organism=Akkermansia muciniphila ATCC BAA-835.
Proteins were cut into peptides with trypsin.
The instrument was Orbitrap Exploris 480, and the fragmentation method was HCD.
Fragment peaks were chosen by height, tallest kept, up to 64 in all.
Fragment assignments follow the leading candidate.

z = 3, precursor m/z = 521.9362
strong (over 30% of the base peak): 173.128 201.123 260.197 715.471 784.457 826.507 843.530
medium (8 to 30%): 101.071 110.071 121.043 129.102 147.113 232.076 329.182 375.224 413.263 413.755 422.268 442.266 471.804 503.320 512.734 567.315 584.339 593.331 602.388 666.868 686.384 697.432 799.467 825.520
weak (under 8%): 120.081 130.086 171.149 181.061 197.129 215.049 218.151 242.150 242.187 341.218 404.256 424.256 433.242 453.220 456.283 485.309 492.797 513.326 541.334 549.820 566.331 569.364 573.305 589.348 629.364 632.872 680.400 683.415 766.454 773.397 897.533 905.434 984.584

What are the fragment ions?
147.113 [y1 +K], 218.151 [y2 +A], 433.242 [y4 +SQ], 629.364 [y6 +PV], 686.384 [y7 +G], 799.467 [y8 +L], 984.584 [y10 +GK], 492.797 [y10 2+], 549.820 [y11 2+ +N], 593.331 [y12 2+ +S], 666.868 [y13 2+ +F], 232.076 [b2 +CQ], 129.102 [y1-H2O], 130.086 [y1-NH3], 201.123 [y2-NH3], 329.182 [y3-NH3], 215.049 [b2-NH3], 101.071 [imm(Q)], 120.081 [imm(F)]

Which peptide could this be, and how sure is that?
CQFSNGKLGPVSQAK
Confidence: almost certain, 99%
Next best: none
Probable co-eluting peptide: TVQLVKDIK (2+, m/z 522.33): 260.197 [y2], 375.224 [y3], 442.266 [b4], 503.320 [y4], 541.334 [b5], 602.388 [y5], 715.471 [y6], 784.457 [b7], 843.530 [y7]